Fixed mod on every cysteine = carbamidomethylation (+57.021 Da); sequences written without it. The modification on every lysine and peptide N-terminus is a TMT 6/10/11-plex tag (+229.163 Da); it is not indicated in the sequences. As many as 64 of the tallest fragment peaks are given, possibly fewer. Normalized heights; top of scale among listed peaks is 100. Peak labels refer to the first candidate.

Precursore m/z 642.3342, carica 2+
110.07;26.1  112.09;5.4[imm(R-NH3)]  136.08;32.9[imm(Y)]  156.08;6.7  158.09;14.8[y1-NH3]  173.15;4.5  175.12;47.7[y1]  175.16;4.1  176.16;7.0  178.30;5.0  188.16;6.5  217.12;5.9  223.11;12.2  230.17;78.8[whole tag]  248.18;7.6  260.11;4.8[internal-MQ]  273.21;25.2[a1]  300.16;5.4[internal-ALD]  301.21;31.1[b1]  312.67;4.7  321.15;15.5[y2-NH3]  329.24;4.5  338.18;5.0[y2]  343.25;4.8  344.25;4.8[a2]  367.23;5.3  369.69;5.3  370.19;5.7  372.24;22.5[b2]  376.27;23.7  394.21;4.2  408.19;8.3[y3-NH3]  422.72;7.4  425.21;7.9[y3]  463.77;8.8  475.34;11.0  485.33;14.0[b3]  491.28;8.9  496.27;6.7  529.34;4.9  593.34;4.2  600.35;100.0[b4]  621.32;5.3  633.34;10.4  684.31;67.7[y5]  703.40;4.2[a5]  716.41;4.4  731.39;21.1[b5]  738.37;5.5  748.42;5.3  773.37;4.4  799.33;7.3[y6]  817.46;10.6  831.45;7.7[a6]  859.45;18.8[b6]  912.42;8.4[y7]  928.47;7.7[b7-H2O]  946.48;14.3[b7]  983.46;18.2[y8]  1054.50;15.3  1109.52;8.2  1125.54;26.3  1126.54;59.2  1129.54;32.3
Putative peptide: AALDMQSYR, 0.99
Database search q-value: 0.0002; Protein: Protein Smaug homolog 2 (Samd4b, Q80XS6); Protein positions: 531-539; Taxon: Mus musculus; Observed mass: 1282.654 Da; Residues whose order the peaks leave open: none

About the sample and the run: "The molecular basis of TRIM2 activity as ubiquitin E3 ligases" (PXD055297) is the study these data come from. Organisms in this study: Homo sapiens and Mus musculus. Conditions of this sample: method: TMT isobaric labelling, high pH reversed-phase fractionation, nanoLC-MS/MS DDA; fraction: fraction 10. enzyme=trypsin. Fragment ions were generated by HCD.